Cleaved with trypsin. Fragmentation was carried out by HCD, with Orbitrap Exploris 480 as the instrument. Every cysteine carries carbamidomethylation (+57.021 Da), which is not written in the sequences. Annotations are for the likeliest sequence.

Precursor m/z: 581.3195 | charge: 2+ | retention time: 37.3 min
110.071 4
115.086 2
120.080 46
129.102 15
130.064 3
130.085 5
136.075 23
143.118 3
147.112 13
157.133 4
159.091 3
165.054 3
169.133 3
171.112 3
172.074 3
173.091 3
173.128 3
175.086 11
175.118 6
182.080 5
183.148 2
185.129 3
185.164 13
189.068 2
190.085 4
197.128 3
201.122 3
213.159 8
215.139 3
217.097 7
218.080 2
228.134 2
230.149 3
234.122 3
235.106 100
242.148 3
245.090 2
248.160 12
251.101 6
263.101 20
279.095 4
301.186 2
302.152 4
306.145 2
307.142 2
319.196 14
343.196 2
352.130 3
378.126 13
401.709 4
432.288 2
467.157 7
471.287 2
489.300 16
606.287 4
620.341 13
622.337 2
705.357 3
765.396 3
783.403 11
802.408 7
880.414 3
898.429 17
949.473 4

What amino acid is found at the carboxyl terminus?
That is lysine (K).

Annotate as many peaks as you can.
immonium F = 120.080, y1-H2O+ = 129.102, y1-NH3+ = 130.085, y1+ = 147.112, a2+ = 185.164, b2+ = 213.159, y2+ = 307.142, y7++ = 401.709, y5+ = 606.287, y6+ = 705.357, y7+ = 802.408, y8+ = 949.473

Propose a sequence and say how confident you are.
VIFPVGEICK
ID confidence: confident, 99%
Another precursor seems to contribute: DFDYMGLATK/2 at m/z 580.77, with y2+ = 248.160, b2+ = 263.101, y3+ = 319.196, b3+ = 378.126, y5+ = 489.300, y6+ = 620.341, y7+ = 783.403, y8+ = 898.429